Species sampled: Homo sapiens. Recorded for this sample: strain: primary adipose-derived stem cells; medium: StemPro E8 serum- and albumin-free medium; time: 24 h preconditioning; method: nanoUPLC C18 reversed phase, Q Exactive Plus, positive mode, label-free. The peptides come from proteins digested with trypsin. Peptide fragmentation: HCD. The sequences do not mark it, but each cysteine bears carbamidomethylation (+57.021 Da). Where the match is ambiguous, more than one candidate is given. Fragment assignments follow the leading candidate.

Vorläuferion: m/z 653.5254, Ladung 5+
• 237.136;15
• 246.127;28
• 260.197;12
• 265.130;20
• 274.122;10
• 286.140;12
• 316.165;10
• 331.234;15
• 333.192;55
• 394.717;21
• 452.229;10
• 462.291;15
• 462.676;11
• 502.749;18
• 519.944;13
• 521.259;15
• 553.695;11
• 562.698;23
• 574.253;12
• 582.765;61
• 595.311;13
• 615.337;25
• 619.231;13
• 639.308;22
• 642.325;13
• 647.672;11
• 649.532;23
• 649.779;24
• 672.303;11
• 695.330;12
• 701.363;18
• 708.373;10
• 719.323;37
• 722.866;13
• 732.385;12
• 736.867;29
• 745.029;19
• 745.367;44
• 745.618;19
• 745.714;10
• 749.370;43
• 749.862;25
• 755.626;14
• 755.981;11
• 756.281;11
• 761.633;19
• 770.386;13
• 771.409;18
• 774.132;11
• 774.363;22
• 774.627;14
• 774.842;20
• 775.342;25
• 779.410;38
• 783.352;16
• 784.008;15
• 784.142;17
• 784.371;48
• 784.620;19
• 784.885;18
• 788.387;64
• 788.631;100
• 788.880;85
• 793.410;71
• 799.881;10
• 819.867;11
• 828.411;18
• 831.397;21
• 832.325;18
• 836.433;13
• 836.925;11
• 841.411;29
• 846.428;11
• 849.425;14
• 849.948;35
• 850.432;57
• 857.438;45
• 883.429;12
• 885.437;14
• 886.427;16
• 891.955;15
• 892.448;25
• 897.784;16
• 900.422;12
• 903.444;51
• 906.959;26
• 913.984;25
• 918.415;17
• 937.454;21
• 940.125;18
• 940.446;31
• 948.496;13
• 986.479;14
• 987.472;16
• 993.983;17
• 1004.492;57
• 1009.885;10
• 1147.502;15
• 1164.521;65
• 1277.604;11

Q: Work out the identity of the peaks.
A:
- 333.192: y2
- 732.385: y6
- 846.428: y7
- 903.444: y8
- 452.229: y8++
- 1004.492: y9
- 502.749: y9++
- 1164.521: y10
- 582.765: y10++
- 1277.604: y11
- 639.308: y11++
- 719.323: y12++
- 783.352: y13++
- 745.029: y19+++
- 897.784: y23+++
- 286.140: b3
- 788.387: b7
- 736.867: b13++
- 793.410: b14++
- 849.948: b15++
- 913.984: b16++
- 316.165: y2-NH3
- 828.411: y7-H2O
- 885.437: y8-H2O
- 886.427: y8-NH3
- 986.479: y9-H2O
- 987.472: y9-NH3
- 1147.502: y10-NH3
- 574.253: y10-NH3++
- 774.842: y13-NH3++
- 770.386: b7-H2O
- 642.325: b11-H2O++
- 745.367: y19+++ isotope
- 775.342: y13-NH3++ isotope

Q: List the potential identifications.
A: IGDTWSKKDNRGNLLQCICTGNGRGEWK 90%

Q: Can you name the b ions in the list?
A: b3, b7, b13, b14, b15 and b16.

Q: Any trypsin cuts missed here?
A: 4; cleavage was missed after K7, K8, R11 and R24.